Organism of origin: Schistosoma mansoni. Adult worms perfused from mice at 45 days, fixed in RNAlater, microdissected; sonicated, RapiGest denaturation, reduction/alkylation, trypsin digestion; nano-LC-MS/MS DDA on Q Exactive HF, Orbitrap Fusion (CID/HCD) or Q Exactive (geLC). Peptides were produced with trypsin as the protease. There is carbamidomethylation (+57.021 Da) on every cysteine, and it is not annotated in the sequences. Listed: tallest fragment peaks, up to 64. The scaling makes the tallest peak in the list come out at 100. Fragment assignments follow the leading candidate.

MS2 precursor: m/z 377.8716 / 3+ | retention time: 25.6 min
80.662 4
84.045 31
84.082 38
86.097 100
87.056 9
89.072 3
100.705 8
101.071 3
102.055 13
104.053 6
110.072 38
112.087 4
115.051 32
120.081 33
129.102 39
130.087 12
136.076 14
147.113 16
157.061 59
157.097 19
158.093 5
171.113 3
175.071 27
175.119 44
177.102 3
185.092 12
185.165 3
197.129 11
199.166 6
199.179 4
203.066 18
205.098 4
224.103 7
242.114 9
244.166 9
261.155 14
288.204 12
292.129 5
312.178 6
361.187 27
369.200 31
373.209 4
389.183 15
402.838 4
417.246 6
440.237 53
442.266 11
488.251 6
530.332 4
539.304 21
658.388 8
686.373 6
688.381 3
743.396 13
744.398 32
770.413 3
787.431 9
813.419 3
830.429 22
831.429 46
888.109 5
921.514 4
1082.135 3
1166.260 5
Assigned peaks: 84.045 -> immonium E-H2O | 84.082 -> immonium K-NH3 | 86.097 -> immonium L/I | 101.071 -> immonium Q | 102.055 -> immonium E | 112.087 -> immonium R-NH3 | 158.093 -> y1-NH3 | 175.119 -> y1 | 288.204 -> y2 | 417.246 -> y3 | 530.332 -> y4 | 658.388 -> y5 | 787.431 -> y6
Best candidate: TDKEQLELR
Match probability: 99%
Formula: C47H82N14O18
Theoretical neutral mass: 1130.5932 Da
Error: -0.2 ppm
Matched intensity: 27%
Bonds covered: 6 of 8
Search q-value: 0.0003
Order not fixed by the main ion series: T1-K3
Probably mixed in: SDPSGFVAGHR (3+), giving 203.066 -> b2 | 312.178 -> y2 | 369.200 -> y3 | 440.237 -> y4 | 539.304 -> y5 | 686.373 -> y6 | 743.396 -> y7 | 830.429 -> y8